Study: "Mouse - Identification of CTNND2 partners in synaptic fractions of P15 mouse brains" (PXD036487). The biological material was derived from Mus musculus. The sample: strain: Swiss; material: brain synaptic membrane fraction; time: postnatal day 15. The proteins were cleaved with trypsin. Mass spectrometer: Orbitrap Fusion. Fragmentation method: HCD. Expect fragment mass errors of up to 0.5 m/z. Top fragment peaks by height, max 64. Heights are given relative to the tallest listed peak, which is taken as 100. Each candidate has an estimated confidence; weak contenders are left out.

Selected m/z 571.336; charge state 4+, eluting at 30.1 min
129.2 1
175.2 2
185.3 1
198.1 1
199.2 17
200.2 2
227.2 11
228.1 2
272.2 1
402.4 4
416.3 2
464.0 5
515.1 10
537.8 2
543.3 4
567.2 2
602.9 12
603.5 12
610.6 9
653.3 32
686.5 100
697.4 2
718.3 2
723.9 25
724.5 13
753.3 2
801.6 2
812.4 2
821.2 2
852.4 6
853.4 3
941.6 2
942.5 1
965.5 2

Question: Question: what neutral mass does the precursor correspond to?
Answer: It comes to 2281.315 Da, via (m/z − 1.00728) × 4.

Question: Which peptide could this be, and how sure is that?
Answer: ILVQARPGQDIRPIGHDIKR
Probability: 99%
Alternatives: none found

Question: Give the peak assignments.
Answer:
y1 175.2
y3 416.3
y10++ 602.9
y10+++ 402.4
y12++ 724.5
y16+++ 610.6
y17+++ 653.3
y18+++ 686.5
y19+++ 723.9
b2 227.2
a2 199.2

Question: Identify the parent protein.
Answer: Gephyrin (Gphn, Q8BUV3), residues 480 to 499.

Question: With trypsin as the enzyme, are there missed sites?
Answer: The sequence shows 1: after K19.

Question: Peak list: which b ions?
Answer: b2.